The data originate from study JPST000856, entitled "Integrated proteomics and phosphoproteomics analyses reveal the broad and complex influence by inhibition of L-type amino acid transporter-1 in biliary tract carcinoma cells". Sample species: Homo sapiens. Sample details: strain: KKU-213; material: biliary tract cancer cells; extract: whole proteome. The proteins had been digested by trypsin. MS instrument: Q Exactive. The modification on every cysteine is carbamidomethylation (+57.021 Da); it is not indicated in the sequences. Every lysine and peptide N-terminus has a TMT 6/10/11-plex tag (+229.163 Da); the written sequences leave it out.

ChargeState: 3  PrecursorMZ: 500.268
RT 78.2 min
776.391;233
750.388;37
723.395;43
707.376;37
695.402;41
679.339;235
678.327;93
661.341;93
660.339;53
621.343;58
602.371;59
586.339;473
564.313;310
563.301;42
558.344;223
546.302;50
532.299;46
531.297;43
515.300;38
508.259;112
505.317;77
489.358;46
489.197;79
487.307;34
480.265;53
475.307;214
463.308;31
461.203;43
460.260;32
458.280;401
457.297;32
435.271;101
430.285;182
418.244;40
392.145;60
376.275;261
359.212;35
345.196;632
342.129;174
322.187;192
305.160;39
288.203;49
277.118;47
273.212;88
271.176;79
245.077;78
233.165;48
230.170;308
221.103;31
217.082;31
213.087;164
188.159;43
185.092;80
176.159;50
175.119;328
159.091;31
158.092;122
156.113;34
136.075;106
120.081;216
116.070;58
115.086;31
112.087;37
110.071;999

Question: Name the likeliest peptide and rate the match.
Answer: DLQHPN[+0.9840]EFIR 99%

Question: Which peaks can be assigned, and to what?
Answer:
| m/z | ion |
|---|---|
| 175.119 | y1 +R |
| 288.203 | y2 +I |
| 435.271 | y3 +F |
| 564.313 | y4 +E |
| 679.339 | y5 +N[+0.9840] |
| 776.391 | y6 +P |
| 345.196 | b1 +D |
| 458.280 | b2 +L |
| 586.339 | b3 +Q |
| 723.395 | b4 +H |
| 158.092 | y1-17 |
| 271.176 | y2-17 |
| 418.244 | y3-17 |
| 546.302 | y4-18 |
| 430.285 | a2 |
| 558.344 | a3 |
| 695.402 | a4 |
| 185.092 | internal PN[+0.9840]-28 |
| 213.087 | internal PN[+0.9840] |
| 217.082 | internal N[+0.9840]E-28 |
| 245.077 | internal N[+0.9840]E |
| 277.118 | internal EF |
| 342.129 | internal PN[+0.9840]E |
| 392.145 | internal N[+0.9840]EF |
| 489.197 | internal PN[+0.9840]EF |
| 110.071 | imm. H |
| 112.087 | imm. R-17 |
| 120.081 | imm. F |
| 230.170 | whole tag |

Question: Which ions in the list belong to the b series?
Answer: b1, b2, b3 and b4.

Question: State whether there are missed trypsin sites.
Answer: No site was missed.

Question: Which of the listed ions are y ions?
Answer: y1, y2, y3, y4, y5 and y6.

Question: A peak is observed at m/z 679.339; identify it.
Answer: m/z 679.339 is labelled y5, which refers to the last 5 residues (NEFIR), charge 1+.